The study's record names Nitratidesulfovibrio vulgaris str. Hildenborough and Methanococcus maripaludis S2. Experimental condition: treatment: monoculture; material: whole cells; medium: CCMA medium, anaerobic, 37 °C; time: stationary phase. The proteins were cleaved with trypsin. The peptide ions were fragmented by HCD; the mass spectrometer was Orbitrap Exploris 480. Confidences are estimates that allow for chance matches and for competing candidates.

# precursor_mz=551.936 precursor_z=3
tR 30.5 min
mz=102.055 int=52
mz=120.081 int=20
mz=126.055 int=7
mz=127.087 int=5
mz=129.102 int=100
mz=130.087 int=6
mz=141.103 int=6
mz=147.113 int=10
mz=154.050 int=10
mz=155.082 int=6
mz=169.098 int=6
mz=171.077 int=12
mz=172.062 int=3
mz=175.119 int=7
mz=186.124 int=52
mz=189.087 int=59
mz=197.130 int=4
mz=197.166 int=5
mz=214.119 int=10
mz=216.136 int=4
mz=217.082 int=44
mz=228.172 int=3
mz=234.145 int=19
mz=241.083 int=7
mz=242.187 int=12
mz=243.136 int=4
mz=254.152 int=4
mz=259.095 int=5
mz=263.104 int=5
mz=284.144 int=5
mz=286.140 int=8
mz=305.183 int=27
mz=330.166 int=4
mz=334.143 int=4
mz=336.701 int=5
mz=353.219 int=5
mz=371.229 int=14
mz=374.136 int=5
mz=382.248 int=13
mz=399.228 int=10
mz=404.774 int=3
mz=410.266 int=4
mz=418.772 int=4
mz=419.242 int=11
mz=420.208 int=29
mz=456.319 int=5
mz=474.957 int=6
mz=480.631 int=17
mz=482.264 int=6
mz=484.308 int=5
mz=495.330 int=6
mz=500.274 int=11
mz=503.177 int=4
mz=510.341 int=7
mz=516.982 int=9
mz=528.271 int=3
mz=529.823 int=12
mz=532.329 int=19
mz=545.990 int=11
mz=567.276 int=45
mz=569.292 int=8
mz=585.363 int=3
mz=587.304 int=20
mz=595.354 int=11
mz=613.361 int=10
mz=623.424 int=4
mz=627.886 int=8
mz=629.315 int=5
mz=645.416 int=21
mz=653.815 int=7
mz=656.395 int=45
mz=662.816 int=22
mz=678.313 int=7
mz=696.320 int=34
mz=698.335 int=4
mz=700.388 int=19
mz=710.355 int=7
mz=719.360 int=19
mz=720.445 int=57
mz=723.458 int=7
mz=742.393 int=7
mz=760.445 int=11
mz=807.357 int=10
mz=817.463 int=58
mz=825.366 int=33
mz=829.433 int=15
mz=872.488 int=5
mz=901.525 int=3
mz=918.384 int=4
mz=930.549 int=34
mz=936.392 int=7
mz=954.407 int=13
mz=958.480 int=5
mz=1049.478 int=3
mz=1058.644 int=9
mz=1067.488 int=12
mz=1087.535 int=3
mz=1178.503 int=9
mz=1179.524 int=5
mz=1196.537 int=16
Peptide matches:
* SEIKELEEEFDASK	0.99
Modified residues: none; Calculated mass: 1652.7781 Da; Cleavages seen: 12 of 13; Stretches of unproven order: S1-E2
Peak identities:
mz,ion
147.113,y1
234.145,y2
305.183,y3
420.208,y4
567.276,y5
284.144,y5(2+)
696.320,y6
825.366,y7
954.407,y8
1067.488,y9
1196.537,y10
662.816,y11(2+)
719.360,y12(2+)
217.082,b2
330.166,b3
587.304,b5
700.388,b6
829.433,b7
958.480,b8
129.102,y1-H2O
130.087,y1-NH3
216.136,y2-H2O
678.313,y6-H2O
807.357,y7-H2O
936.392,y8-H2O
1049.478,y9-H2O
653.815,y11-H2O(2+)
710.355,y12-H2O(2+)
569.292,b5-H2O
189.087,a2
334.143,internal-FDA
353.219,internal-EIK-H2O
371.229,internal-EIK
500.274,internal-EIKE
102.055,immonium E
120.081,immonium F
Likely also present: NVKGPVKLGDLIMLR, 3+, precursor 551.67. Ions: y1 175.119, b2 214.119, y3 419.242, y4 532.329, b6 595.354, y5 645.416, y6 760.445, y7 817.463, y8 930.549, y9 1058.644